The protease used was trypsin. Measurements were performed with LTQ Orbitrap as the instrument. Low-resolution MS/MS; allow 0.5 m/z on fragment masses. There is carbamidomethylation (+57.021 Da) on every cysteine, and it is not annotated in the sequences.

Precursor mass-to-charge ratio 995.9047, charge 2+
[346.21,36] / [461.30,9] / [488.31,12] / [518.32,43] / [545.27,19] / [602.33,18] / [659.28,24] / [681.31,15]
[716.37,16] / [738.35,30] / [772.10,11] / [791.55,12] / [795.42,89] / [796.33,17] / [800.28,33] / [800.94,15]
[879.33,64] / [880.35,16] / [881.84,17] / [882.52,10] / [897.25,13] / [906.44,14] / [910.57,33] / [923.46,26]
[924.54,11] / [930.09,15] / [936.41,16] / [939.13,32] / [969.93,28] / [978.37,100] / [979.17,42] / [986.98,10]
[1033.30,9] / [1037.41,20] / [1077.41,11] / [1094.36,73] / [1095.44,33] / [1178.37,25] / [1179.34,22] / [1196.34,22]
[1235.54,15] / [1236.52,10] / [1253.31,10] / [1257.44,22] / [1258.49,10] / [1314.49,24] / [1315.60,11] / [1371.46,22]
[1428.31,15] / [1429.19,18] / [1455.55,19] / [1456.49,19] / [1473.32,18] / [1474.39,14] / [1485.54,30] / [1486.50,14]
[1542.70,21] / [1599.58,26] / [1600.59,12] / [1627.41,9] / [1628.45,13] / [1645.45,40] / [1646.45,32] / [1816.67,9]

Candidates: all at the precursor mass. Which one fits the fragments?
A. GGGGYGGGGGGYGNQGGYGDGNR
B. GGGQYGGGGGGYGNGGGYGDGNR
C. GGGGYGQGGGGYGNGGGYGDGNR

Selected: A, GGGGYGGGGGGYGNQGGYGDGNR. A count of matched b and y ions gives 27 for A, 13 for B and 18 for C.

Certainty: 99%
Assignments: 346.21 [y3], 461.30 [y4], 488.31 [b7-H2O], 518.32 [y5], 545.27 [b8-H2O], 602.33 [b9-H2O], 659.28 [b10-H2O], 681.31 [y6], 738.35 [y7], 772.10 [y17++], 795.42 [y8], 796.33 [y8 iso1], 800.28 [y18++], 879.33 [b12-H2O], 880.35 [b12-H2O iso1], 881.84 [y19++], 897.25 [b12], 910.57 [y20++], 923.46 [y9], 924.54 [y9 iso1], 936.41 [b13-H2O], 939.13 [y21++], 986.98 [parent-H2O++], 1037.41 [y10], 1077.41 [y11-NH3], 1094.36 [y11], 1095.44 [y11 iso1], 1178.37 [b15-H2O], 1196.34 [b15], 1235.54 [b16-H2O], 1236.52 [b16-H2O iso1], 1253.31 [b16], 1257.44 [y12], 1258.49 [y12 iso1], 1314.49 [y13], 1315.60 [y13 iso1], 1371.46 [y14], 1428.31 [y15], 1455.55 [b18-H2O], 1456.49 [b18-NH3], 1473.32 [b18], 1474.39 [b18 iso1], 1485.54 [y16], 1486.50 [y16 iso1], 1542.70 [y17], 1599.58 [y18], 1600.59 [y18 iso1], 1627.41 [b20-H2O], 1628.45 [b20-NH3], 1645.45 [b20], 1646.45 [b20 iso1], 1816.67 [b22]